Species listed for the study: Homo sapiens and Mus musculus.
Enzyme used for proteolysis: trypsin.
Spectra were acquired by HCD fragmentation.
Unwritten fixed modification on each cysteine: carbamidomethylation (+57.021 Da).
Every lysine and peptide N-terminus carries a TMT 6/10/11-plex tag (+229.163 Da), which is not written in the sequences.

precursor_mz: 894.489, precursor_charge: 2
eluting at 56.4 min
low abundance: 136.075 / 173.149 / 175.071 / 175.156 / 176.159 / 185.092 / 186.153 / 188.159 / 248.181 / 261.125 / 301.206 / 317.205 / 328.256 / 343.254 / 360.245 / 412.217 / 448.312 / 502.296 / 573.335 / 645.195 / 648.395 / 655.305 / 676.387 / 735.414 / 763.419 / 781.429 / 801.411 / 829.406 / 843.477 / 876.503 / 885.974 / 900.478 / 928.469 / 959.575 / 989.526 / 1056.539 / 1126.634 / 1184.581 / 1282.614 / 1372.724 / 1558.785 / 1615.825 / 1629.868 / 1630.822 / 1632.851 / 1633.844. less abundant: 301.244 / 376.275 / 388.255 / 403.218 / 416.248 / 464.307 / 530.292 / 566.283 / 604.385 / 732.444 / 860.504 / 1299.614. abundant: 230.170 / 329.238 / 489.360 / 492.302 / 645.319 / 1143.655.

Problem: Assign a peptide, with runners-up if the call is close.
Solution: {"WNDPSVQQDIK": "99%"}

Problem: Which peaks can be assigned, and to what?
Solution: 185.092 (internal PS), 230.170 (tag ion), 376.275 (y1), 388.255 (a1), 412.217 (internal PSVQ), 416.248 (b1), 489.360 (y2), 502.296 (a2), 530.292 (b2), 604.385 (y3), 645.319 (b3), 655.305 (internal PSVQQD), 732.444 (y4), 801.411 (a5), 829.406 (b5), 843.477 (y5-NH3), 860.504 (y5), 885.974 (prec-NH3(2+)), 900.478 (a6), 928.469 (b6), 959.575 (y6), 1056.539 (b7), 1126.634 (y8-NH3), 1143.655 (y8), 1184.581 (b8), 1299.614 (b9), 1372.724 (y10)

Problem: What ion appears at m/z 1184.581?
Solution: Ion: b8. m/z: 1184.581. Corresponds to the first 8 residues (WNDPSVQQ), charge 1+.